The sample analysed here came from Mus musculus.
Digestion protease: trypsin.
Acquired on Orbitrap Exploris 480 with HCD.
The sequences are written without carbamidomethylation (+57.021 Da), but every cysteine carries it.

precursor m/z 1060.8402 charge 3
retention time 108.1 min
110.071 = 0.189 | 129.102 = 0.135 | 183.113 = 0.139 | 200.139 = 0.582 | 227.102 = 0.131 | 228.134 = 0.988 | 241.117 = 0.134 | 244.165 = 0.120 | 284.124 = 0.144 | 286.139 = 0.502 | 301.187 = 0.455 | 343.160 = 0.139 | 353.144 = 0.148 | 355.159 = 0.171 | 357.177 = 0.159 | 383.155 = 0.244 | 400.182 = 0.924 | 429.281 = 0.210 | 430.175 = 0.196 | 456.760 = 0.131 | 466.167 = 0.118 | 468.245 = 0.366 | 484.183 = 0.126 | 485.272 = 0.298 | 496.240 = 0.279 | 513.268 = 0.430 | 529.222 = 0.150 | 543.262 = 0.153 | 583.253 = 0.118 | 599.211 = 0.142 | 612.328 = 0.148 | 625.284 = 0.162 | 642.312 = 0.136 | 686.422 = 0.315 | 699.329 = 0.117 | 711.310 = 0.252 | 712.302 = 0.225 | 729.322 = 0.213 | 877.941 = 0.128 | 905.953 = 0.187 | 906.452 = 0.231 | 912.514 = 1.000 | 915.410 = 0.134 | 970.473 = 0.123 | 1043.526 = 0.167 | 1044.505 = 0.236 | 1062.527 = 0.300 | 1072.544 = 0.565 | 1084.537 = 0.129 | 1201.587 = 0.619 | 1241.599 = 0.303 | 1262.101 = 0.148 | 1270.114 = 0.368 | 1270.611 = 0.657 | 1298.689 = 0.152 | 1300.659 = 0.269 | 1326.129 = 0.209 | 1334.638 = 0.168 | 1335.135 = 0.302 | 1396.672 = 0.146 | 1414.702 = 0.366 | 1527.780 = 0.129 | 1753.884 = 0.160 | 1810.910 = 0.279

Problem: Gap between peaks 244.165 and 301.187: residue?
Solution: The residue matching the gap of 57.022 is glycine (G), residue mass 57.021.

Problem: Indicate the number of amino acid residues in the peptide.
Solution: 30 residues long.

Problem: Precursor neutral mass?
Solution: Using (m/z − 1.00728) × 3, the mass is 3179.499 Da.

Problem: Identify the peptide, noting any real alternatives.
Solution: GDINIEGPSMNIEGPELNVECPEGSLKGPK (prob. 99%)

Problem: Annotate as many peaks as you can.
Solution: {"244.165": "y(2)", "301.187": "y(3)", "429.281": "y(4)", "686.422": "y(7)", "912.514": "y(9)", "456.760": "y(9)^2", "1072.544": "y(10)", "1201.587": "y(11)", "1300.659": "y(12)", "1414.702": "y(13)", "1527.780": "y(14)", "1753.884": "y(16)", "1810.910": "y(17)", "905.953": "y(17)^2", "970.473": "y(18)^2", "1270.114": "y(24)^2", "1334.638": "y(25)^2", "286.139": "b(3)", "400.182": "b(4)", "513.268": "b(5)", "642.312": "b(6)", "699.329": "b(7)", "129.102": "y(1)-H2O", "1326.129": "y(25)-NH3^2", "383.155": "b(4)-NH3", "496.240": "b(5)-NH3", "625.284": "b(6)-NH3", "485.272": "a(5)", "200.139": "internal IN-CO", "227.102": "internal PE", "228.134": "internal IN", "284.124": "internal EGP", "343.160": "internal DIN", "357.177": "internal NIE", "430.175": "internal PSMN", "543.262": "internal PSMNI", "906.452": "y(17)^2 iso1", "1270.611": "y(24)^2 iso1", "1335.135": "y(25)^2 iso1"}